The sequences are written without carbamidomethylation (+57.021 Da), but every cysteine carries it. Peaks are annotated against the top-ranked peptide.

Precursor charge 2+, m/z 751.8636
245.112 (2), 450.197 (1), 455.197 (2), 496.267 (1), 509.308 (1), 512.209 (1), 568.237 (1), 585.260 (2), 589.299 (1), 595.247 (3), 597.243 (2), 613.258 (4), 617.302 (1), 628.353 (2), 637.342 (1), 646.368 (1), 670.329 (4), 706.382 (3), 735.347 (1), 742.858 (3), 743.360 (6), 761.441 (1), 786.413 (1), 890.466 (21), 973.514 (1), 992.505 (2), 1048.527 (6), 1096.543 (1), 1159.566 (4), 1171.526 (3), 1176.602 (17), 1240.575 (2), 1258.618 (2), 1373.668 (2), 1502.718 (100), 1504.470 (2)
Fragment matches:
| m/z | ion |
|---|---|
| 245.112 | y2 |
| 706.382 | y6 |
| 890.466 | y8 |
| 496.267 | y9^2 |
| 1048.527 | y10 |
| 1176.602 | y11 |
| 670.329 | y12^2 |
| 455.197 | b3 |
| 512.209 | b4 |
| 613.258 | b5 |
| 1258.618 | b11 |
| 973.514 | y9-H2O |
| 1159.566 | y11-NH3 |
| 595.247 | b5-H2O |
| 585.260 | a5 |
| 742.858 | p-H2O^2 |
| 743.360 | p-NH3^2 |
| 1502.718 | p |
| 450.197 | int YQGT |
| 509.308 | int PSPVK |
| 646.368 | int PSPVKH |
Sequences that fit:
- YYQGTPSPVKHPE	confident, 99%
Monoisotopic mass: 1501.7201 Da
Bond coverage: 7 of 12
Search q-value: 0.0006
Precursor neutral mass: 1501.713 Da
Cleavage: one end was not made by the enzyme
Residues the ladder does not order: P6-S7, P8-H11, P12-E13

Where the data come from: Digested with trypsin. Data were collected on timsTOF Pro.